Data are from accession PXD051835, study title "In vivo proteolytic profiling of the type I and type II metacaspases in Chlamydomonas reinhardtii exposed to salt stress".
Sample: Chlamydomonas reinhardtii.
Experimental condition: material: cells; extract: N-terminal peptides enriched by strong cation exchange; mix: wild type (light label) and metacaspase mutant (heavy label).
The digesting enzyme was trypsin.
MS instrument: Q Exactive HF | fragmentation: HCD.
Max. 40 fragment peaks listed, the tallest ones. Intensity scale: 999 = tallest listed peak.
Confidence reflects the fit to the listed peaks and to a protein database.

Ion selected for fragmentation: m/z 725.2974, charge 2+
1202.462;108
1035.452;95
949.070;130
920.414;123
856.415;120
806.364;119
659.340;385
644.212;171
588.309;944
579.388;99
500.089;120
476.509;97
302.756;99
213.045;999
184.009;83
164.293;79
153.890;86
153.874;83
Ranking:
1) [Gln->pyro-Glu]-QESSDGGM[Oxidation]APSGTAR (fairly high)
Formula: C55H88N18O26S
Calculated mass: 1448.5838 Da
Precursor mass error: -2.4 ppm
Explained intensity: 47%
Backbone bonds with an ion: 5 of 14
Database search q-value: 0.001
Protein: TOG domain-containing protein (CHLRE_03g149800v5, A0A2K3DVM6)
Residues: 2162-2176
Ions assigned: y6 588.31, y7 659.34, b7 644.21, y10 920.41, y8 806.36, y11 1035.45